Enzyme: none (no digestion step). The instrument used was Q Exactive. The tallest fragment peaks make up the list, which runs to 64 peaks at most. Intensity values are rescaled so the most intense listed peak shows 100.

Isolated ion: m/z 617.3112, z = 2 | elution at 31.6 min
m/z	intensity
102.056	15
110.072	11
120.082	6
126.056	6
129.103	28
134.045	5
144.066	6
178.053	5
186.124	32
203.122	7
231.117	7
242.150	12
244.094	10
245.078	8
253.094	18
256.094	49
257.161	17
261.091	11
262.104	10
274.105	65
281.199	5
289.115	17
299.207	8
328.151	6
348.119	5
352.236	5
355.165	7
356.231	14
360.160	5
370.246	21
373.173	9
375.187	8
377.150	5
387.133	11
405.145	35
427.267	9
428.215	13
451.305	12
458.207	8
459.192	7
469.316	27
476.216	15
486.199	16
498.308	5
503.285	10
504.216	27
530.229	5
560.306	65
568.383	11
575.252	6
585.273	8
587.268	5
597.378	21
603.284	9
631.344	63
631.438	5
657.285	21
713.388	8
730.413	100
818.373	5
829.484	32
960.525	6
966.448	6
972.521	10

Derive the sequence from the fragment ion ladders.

Precursor m/z 617.3112, charge 2+, neutral mass 1232.608 Da.

Series: y; read from: C-terminus; start: water plus a proton (19.018):
y1 134.045: +115.027 = D
y2 262.104: +128.059 = Q
y3 375.187: +113.083 = L/I
y4 503.285: +128.098 = K
y5 560.306: +57.021 = G
y6 631.344: +71.038 = A
y7 730.413: +99.069 = V
y8 829.484: +99.071 = V
y9 960.525: +131.041 = M
Mass difference, last y ion to MH+: 273.09 = an open gap

b series read N-terminus first; origin at a proton (1.007):
b? 274.105: +273.098 = a gap that fits C(+57.02) + L/I, or S + W (order open)
b? 405.145: +131.040 = M
b? 504.216: +99.071 = V
b? 603.284: +99.068 = V
b? 972.521: +369.237 = an open gap
Interval from the last b ion to the full peptide (MH+ less H2O): 243.08 = a gap that fits D + Q, or E + N, or G + W (order open)

Partial sequence: (273.098 Da)MVVAGKLQD. Leu and Ile weigh the same, so both are written L.

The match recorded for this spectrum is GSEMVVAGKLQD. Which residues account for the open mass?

GSE weighs 273.096, for the gap of 273.098.
Total: 1232.607 Da calculated, 1232.608 Da from the precursor.

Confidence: 99%
Annotation:
- 102.06: imm. E
- 134.05: y1
- 186.12: int. GK
- 203.12: int. MV-CO
- 231.12: int. MV
- 242.15: int. LQ
- 244.09: y2-H2O
- 245.08: y2-NH3
- 256.09: b3-H2O
- 257.16: int. AGK
- 261.09: int. EM
- 262.10: y2
- 274.11: b3
- 299.21: int. GKL
- 356.23: int. VAGK
- 360.16: int. EMV
- 370.25: int. KLQ
- 375.19: y3
- 377.15: a4
- 387.13: b4-H2O
- 405.15: b4
- 427.27: int. GKLQ
- 476.22: a5
- 486.20: b5-H2O
- 503.29: y4
- 504.22: b5
- 560.31: y5
- 585.27: b6-H2O
- 603.28: b6
- 631.34: y6
- 713.39: y7-NH3
- 730.41: y7
- 829.48: y8
- 960.53: y9
- 972.52: b10